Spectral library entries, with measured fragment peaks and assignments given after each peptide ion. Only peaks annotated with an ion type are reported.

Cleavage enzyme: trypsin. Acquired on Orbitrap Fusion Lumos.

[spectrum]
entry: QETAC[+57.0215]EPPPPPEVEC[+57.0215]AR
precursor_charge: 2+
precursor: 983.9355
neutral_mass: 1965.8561
|mz|RA|annotation|
|:---|:---|:---|
|195.112|2|internal PP|
|240.098|2|b2-18|
|241.081|2|b2-17|
|258.108|5|b2|
|290.080|3|internal C[+57.0215]E|
|341.145|4|b3-18|
|342.130|6|b3-17|
|359.156|3|b3|
|387.134|2|internal C[+57.0215]EP|
|406.188|3|y3|
|412.182|3|b4-18|
|413.168|3|b4-17|
|430.193|2|b4|
|535.230|2|y4|
|572.214|2|b5-18|
|634.299|5|y5|
|701.256|3|b6-18|
|860.393|13|y7|
|940.420|4|y8-17|
|957.447|35|y8|
|1037.473|8|y9-17|
|1054.500|45|y9|
|1134.527|4|y10-17|
|1151.558|44|y10|
|1231.584|5|y11-17|
|1248.607|100|y11|
|1359.640|3|y12-18|
|1377.661|6|y12|
|1537.683|6|y13|
|1608.721|4|y14|
Match probability: 0.99

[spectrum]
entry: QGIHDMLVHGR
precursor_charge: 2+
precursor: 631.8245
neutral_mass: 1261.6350
|mz|RA|annotation|
|:---|:---|:---|
|168.077|15|b2-18|
|175.119|14|y1|
|186.087|16|b2|
|232.141|11|y2|
|253.094|11|internal HD|
|281.162|6|b3-18|
|352.173|9|y3-17|
|369.200|24|y3|
|419.205|11|b4-17|
|468.268|21|y4|
|533.245|6|b5-18|
|534.232|28|b5-17|
|581.352|21|y5|
|712.392|61|y6|
|778.357|16|b7-17|
|810.393|7|y7-17|
|827.418|90|y7|
|877.422|9|b8-17|
|964.477|100|y8|
|1077.558|13|y9|
Match probability: 0.99

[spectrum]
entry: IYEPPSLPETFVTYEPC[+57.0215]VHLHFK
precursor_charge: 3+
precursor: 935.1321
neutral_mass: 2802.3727
|mz|RA|annotation|
|:---|:---|:---|
|199.108|34|internal EP-28|
|227.103|16|internal EP|
|249.160|51|a2|
|277.155|25|b2|
|282.145|14|internal PPS|
|285.135|10|internal HF|
|293.114|10|internal YE|
|294.182|11|y2|
|310.141|10|internal PET-18|
|328.151|14|internal PET|
|395.229|21|internal PPSL|
|431.240|23|y3|
|475.220|10|internal PETF|
|494.221|12|internal PC[+57.0215]VH|
|544.325|12|y4|
|574.291|9|internal PETFV|
|607.304|19|internal PC[+57.0215]VHL|
|681.384|21|y5|
|744.365|17|internal PC[+57.0215]VHLH|
|1037.536|100|y8|
|1166.574|10|y9|
|1329.653|10|y10|
|1430.700|28|y11|
|1529.761|11|y12|
|2398.194|17|y20|
Match probability: 0.99